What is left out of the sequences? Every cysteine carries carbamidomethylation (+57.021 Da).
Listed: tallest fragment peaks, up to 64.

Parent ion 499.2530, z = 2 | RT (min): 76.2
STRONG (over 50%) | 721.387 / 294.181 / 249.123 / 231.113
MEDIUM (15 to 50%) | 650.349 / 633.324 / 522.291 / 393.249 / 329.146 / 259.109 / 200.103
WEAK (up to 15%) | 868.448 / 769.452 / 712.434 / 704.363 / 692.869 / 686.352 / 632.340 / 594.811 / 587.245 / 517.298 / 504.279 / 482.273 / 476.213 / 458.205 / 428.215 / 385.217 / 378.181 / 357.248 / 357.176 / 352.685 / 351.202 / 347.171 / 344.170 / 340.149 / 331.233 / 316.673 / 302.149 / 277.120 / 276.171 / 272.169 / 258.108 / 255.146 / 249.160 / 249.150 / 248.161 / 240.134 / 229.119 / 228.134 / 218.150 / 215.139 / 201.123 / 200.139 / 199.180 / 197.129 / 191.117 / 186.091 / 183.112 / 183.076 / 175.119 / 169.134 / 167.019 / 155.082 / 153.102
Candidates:
* EFAQEVFK, 0.99
Mods: none
Monoisotopic mass: 996.4916 Da
Error: -0.2 ppm
Intensity explained: 61%
Backbone bonds with an ion: 6 of 7
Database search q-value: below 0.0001
Organism: Aquifex aeolicus
Measured neutral mass: 996.491 Da
Order taken from the database: F7-K8
Fragment ions: 200.103 -> int AQ | 201.123 -> int EV-CO | 229.119 -> int EV | 249.123 -> a2 | 258.108 -> int QE | 259.109 -> b2-H2O | 276.171 -> y2-H2O | 277.120 -> b2 | 294.181 -> y2 | 316.673 -> y5-H2O 2+ | 329.146 -> int AQE | 347.171 -> int FAQ | 352.685 -> y6-NH3 2+ | 357.176 -> int QEV | 393.249 -> y3 | 428.215 -> int AQEV | 458.205 -> b4-H2O | 476.213 -> b4 | 504.279 -> y4-H2O | 522.291 -> y4 | 587.245 -> b5-H2O | 632.340 -> y5-H2O | 633.324 -> y5-NH3 | 650.349 -> y5 | 704.363 -> y6-NH3 | 721.387 -> y6 | 868.448 -> y7

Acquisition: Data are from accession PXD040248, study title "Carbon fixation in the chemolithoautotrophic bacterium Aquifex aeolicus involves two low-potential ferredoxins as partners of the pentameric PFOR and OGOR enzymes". The sample comes from Aquifex aeolicus. Conditions of this sample: strain: VF5; material: cells; medium: SME mineral medium with thiosulfate under H2/CO2; time: late exponential phase; extract: total protein extract (5% SDS), S-Trap digestion. Cleaved with trypsin. Acquisition: HCD on Q Exactive.